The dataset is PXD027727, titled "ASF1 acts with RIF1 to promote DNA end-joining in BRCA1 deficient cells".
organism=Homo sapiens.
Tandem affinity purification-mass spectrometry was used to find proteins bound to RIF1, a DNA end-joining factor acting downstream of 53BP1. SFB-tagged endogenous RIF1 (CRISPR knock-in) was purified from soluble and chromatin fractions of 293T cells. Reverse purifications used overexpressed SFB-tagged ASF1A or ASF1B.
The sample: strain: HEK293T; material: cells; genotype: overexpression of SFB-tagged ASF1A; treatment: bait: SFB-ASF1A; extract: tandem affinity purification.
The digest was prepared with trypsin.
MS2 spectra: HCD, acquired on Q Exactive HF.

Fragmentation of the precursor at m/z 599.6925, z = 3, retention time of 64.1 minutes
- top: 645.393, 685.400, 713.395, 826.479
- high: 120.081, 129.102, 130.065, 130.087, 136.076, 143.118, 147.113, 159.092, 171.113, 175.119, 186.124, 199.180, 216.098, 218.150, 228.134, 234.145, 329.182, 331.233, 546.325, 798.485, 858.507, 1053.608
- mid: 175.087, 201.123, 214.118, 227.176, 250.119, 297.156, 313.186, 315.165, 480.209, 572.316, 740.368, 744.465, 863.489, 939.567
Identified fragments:
mz,ion
147.113,y1
218.150,y2
331.233,y3
546.325,y5
645.393,y6
744.465,y7
858.507,y8
713.395,b6
826.479,b7
939.567,b8
1053.608,b9
129.102,y1-H2O
130.087,y1-NH3
201.123,y2-NH3
120.081,b2-NH3²⁺
685.400,a6
798.485,a7
186.124,int(NV-CO)
199.180,int(LL-CO)
214.118,int(NV)
216.098,int(SQ)
227.176,int(LL)
228.134,int(LN)
297.156,int(VSQ-H2O)
313.186,int(NVV)
315.165,int(VSQ)
329.182,int(SQL)
Interpretation: VRESQLLLNVVSQLAK (high, 99%)
PTMs: none
Explained intensity: 77%
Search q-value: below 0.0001
Source protein: Mitochondrial ribonuclease P catalytic subunit (PRORP, O15091)
Location: 420-435
Species: Homo sapiens
Observed mass: 1796.056 Da